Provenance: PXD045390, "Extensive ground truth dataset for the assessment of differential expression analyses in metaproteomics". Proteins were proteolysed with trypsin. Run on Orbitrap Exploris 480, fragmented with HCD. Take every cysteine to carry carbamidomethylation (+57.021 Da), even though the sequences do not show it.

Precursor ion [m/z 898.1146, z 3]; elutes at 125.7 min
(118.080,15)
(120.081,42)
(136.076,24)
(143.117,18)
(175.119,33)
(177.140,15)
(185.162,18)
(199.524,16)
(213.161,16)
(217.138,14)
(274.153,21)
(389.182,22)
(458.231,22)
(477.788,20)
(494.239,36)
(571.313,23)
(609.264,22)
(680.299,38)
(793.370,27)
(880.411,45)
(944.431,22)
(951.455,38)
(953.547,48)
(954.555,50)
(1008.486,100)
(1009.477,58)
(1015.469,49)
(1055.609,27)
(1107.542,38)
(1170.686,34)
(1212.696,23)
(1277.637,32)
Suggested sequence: GLM(+15.99)APQCGLAPGFVGIVGASLADGFDR, almost certain
Calculated mass: 2691.3149 Da
Share of listed intensity explained: 58%
Cleavages seen: 13 of 26
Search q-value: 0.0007
Neutral mass: 2691.322 Da
Peaks accounted for: y(10) 1008.486, b(10) 1015.469, y(8) 880.411, Imm-F 120.081, y(6) 680.299, y(9) 951.455, y(11) 1107.542, y(4) 494.239, y(1) 175.119, y(13) 1277.637, y(7) 793.370, y(5) 609.264, b(9) 944.431, b(4) 389.182, a(2) 143.117, internal IV 213.161